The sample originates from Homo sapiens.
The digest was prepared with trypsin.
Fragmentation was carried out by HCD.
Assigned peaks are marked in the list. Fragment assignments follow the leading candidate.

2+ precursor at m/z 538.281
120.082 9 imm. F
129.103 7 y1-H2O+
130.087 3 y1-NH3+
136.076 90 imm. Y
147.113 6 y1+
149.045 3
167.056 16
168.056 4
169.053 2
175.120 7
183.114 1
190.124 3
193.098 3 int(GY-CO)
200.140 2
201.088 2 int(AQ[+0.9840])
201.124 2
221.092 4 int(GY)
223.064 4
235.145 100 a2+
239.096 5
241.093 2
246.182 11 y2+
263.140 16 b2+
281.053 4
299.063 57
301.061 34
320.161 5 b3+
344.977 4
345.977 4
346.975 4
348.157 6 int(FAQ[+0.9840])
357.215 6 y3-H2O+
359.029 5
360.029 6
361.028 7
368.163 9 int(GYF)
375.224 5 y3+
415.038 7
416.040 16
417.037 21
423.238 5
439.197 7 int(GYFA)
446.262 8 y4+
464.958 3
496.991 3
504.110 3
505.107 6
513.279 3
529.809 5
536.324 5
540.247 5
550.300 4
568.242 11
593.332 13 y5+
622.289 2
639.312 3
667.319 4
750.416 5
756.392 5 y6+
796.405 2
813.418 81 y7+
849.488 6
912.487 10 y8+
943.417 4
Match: YVGYFAQ[+0.9840]VK
Estimated confidence: 0.99
PTMs: deamidation on Q7
Chemical formula: C53H74N10O14
Calculated monoisotopic mass: 1074.5386 Da
Share of listed intensity explained: 57%
Bonds covered: 8 of 8
Protein match: Phosphatidylinositol 3,4,5-trisphosphate 3-phosphatase TPTE2 (TPTE2, Q6XPS3)
Position in protein: 375-383
Measured neutral mass: 1074.547 Da